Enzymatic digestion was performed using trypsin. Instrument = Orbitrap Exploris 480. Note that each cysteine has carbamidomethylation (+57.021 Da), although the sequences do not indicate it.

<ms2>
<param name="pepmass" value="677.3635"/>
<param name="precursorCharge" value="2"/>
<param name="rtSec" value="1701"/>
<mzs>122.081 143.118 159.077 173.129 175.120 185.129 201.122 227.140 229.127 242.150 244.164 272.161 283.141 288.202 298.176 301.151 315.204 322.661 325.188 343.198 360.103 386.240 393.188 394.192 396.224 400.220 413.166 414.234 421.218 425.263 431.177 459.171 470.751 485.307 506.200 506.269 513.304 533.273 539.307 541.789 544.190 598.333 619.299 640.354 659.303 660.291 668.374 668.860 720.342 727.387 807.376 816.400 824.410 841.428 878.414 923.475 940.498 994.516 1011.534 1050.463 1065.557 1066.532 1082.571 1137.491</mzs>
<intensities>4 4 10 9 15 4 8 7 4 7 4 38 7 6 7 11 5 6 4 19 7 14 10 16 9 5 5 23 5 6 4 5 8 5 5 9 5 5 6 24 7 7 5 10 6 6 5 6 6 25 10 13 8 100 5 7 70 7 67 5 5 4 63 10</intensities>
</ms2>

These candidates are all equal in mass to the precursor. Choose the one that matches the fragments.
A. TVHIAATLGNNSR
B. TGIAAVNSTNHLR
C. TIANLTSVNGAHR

Result: B, TGIAAVNSTNHLR.

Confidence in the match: 99%
Annotation: y1 +R at 175.120, y2 +L at 288.202, y3 +H at 425.263, y4 +N at 539.307, y5 +T at 640.354, y6 +S at 727.387, y7 +N at 841.428, y7^2 at 421.218, y8 +V at 940.498, y8^2 at 470.751, y9 +A at 1011.534, y9^2 at 506.269, y10 +A at 1082.571, y10^2 at 541.789, y11^2 +I at 598.333, b2 +TG at 159.077, b3 +I at 272.161, b4 +A at 343.198, b5 +A at 414.234, b6 +V at 513.304, b11 at 1066.532, y7-17 at 824.410, y8-17 at 923.475, y9-17 at 994.516, y10-17 at 1065.557, y10-17^2 at 533.273, b4-18 at 325.188, b5-18 at 396.224, a3 at 244.164, a4 at 315.204, a5 at 386.240, a6 at 485.307, precursor-17^2 at 668.860, internal-IA at 185.129, internal-GIA at 242.150, internal-VNS-18 at 283.141, internal-VNS at 301.151